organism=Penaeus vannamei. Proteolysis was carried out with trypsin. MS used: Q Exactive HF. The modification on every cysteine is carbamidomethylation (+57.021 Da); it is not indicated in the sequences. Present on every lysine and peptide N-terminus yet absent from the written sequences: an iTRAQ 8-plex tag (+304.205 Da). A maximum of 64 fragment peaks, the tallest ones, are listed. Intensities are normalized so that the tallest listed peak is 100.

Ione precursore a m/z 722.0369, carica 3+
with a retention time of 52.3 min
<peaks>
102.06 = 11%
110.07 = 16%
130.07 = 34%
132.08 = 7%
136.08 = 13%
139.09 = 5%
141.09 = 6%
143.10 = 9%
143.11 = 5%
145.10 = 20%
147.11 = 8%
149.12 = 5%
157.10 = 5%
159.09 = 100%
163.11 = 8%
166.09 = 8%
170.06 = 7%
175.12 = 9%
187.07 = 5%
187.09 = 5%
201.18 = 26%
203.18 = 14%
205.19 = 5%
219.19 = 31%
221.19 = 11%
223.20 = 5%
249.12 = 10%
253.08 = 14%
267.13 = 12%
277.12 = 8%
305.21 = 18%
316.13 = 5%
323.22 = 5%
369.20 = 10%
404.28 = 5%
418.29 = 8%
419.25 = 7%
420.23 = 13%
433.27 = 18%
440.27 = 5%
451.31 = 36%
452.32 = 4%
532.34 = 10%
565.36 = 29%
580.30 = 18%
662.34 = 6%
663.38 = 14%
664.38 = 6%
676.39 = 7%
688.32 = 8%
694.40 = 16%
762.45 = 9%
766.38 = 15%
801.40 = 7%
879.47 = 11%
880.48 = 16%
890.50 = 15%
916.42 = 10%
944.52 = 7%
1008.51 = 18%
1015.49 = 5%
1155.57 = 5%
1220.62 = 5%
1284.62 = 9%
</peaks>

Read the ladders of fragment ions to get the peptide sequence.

The neutral mass of the precursor (m/z 722.0369, 3+) is 2163.089 Da.

The y-ion series, read from the C-terminus, with a start of 19.018 (water plus a proton):
y1 451.31: +432.29 = K(+304.21)
y2 565.36: +114.05 = N
y3 694.40: +129.04 = E
y4 880.48: +186.08 = W
Subtract the last y ion from the whole peptide (MH+): 1283.62 = a gap (residues unknown)

b ions read from the N-terminal end; the starting point is a proton (1.007):
b1 433.27: +432.26 = Q with the terminal +304.21
b2 580.30: +147.03 = M(+15.99)
b3 766.38: +186.08 = W
b4 879.47: +113.09 = L/I
b5 1008.51: +129.04 = E
b6 1155.57: +147.06 = F
b7 1284.62: +129.05 = E

Assigned peptide QM(ox)WLEFEWENK, theoretical mass 2163.092 Da. These steps cannot tell L from I.

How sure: 99%
Peak labels:
ion	m/z
imm. E	102.06
imm. W	159.09
whole tag	305.21
b1	433.27
y1	451.31
y2	565.36
b2	580.30
y3-H2O	676.39
y3	694.40
b3	766.38
b4	879.47
y4	880.48
b5-CH4SO	944.52
b5	1008.51
b6	1155.57
b7-CH4SO	1220.62
b7	1284.62